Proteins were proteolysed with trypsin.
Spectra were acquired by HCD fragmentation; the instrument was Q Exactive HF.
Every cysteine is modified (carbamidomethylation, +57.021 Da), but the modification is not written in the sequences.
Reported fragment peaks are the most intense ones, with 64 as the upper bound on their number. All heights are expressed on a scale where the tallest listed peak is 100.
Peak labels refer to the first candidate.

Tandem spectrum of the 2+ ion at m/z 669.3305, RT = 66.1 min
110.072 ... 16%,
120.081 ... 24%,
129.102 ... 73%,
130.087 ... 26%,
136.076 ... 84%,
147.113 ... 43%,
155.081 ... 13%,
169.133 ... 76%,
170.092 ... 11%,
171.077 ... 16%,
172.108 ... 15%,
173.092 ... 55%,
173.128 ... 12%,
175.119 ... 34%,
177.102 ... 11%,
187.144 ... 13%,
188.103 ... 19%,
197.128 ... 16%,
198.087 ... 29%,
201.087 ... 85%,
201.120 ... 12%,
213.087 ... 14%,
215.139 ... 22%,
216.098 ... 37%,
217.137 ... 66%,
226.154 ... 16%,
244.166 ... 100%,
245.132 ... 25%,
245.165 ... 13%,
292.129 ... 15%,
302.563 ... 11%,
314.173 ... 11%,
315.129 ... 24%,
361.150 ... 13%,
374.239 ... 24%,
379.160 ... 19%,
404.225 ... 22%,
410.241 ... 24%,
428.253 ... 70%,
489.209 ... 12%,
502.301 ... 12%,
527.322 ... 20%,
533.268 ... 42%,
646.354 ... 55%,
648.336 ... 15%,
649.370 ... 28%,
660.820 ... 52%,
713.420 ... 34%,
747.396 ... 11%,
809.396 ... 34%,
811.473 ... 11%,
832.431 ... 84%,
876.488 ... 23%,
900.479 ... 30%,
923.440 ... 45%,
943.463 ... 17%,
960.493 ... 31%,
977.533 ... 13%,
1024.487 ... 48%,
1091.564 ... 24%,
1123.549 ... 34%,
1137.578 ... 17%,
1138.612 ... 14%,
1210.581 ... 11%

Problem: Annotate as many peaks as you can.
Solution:
201.087 → b(2)
129.102 → y(1)-H2O
173.092 → a(2)
660.820 → p-NH3++
1024.487 → y(8)
923.440 → y(7)
147.113 → y(1)
809.396 → y(6)
649.370 → y(5)
130.087 → y(1)-NH3
120.081 → Imm-F
374.239 → y(3)
1137.578 → y(9)
502.301 → y(4)
489.209 → internal LTNC
314.173 → b(3)

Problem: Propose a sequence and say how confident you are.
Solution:
1. AELTNCFQNLK, 99%
Looks chimeric with: QSYQWLEQTR, charge 2, m/z 669.83; its peaks: y(1) 175.119, b(2) 216.098, b(3) 379.160, y(3) 404.225, y(4) 533.268, y(5) 646.354, y(6) 832.431, y(7) 960.493, y(8) 1123.549, y(9) 1210.581